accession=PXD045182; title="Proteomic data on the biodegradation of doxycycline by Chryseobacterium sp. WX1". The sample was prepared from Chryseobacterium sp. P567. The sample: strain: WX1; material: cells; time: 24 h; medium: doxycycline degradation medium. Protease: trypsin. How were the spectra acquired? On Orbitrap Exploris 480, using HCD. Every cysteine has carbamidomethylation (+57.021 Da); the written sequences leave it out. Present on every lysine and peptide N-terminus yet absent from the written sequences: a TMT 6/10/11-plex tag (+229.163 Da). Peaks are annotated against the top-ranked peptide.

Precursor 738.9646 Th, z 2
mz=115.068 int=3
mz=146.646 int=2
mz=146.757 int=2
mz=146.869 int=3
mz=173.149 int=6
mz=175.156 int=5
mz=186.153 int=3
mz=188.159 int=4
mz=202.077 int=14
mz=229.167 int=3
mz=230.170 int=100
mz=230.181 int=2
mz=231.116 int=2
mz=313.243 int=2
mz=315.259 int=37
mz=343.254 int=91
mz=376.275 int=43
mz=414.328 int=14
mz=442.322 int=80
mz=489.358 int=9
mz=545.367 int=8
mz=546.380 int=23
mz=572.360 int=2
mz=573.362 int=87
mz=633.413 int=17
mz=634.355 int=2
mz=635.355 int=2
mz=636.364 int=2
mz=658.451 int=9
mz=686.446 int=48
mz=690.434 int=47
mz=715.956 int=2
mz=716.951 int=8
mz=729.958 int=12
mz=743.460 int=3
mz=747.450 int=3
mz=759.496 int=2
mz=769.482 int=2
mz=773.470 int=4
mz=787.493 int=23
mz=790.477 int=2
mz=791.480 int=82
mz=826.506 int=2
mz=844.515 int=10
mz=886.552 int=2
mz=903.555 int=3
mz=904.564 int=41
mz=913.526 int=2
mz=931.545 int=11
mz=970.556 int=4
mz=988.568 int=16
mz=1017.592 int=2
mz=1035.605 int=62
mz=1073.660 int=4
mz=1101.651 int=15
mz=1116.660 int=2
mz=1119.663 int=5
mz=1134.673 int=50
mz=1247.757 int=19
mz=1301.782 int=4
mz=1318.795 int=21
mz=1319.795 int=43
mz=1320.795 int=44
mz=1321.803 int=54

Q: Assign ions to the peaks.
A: 230.170 is cleaved tag, 231.116 is int(VM), 315.259 is a(1), 343.254 is b(1), 376.275 is y(1), 414.328 is a(2), 442.322 is b(2), 489.358 is y(2), 545.367 is a(3), 546.380 is y(3), 573.362 is b(3), 633.413 is y(4), 658.451 is a(4), 686.446 is b(4), 690.434 is y(5), 729.958 is prec-18^2, 759.496 is a(5), 769.482 is b(5)-18, 773.470 is y(6)-18, 787.493 is b(5), 791.480 is y(6), 826.506 is b(6)-18, 844.515 is b(6), 886.552 is y(7)-18, 903.555 is a(7), 904.564 is y(7), 931.545 is b(7), 970.556 is b(8)-18, 988.568 is b(8), 1017.592 is y(8)-18, 1035.605 is y(8), 1073.660 is a(9), 1101.651 is b(9), 1116.660 is y(9)-18, 1134.673 is y(9)

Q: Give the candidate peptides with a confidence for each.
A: LVMITGSGLK 0.99

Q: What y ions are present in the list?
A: y1, y2, y3, y4, y5, y6, y7, y8 and y9.

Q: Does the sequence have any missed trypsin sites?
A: Missed sites: 0.